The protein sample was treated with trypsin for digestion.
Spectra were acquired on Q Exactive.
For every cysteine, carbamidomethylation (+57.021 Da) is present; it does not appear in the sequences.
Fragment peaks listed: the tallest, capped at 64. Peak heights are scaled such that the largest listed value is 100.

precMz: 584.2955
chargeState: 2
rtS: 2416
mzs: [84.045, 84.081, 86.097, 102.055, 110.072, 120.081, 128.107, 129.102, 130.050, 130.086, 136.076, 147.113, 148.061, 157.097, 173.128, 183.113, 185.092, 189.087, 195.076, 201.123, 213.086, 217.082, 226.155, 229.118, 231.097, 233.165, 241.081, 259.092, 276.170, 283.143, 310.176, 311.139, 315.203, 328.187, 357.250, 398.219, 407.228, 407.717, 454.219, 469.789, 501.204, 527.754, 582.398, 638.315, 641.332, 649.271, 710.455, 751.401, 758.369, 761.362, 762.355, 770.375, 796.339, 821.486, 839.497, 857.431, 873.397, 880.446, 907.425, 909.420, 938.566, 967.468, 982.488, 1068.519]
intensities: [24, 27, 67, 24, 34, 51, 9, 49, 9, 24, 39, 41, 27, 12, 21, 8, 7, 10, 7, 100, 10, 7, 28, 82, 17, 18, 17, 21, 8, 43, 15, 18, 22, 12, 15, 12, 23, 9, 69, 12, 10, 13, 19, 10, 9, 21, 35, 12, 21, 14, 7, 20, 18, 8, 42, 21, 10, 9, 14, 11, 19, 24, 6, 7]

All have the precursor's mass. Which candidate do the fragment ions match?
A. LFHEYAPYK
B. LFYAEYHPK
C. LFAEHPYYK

Answer A: LFHEYAPYK. b and y ions with a match: 10 for A, 4 for B and 5 for C.

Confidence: near certain, 99%
Marked peaks: y1 (147.11), y2 (310.18), y3 (407.23), y5 (641.33), y6 (770.38), y7 (907.43), y7^2 (454.22), y8^2 (527.75), b3 (398.22), b6 (761.36), y1-H2O (129.10), y1-NH3 (130.09), a2 (233.17), imm(E-H2O) (84.05), imm(K-NH3) (84.08), imm(L/I) (86.10), imm(E) (102.06), imm(H) (110.07), imm(F) (120.08), imm(Y) (136.08)
Probable second peptide in the scan: DLVEGAPKPIK, charge 2, m/z 583.84; its peaks: b2 (229.12), b3 (328.19), y3 (357.25), y5 (582.40), y7 (710.46), y8 (839.50), y9 (938.57)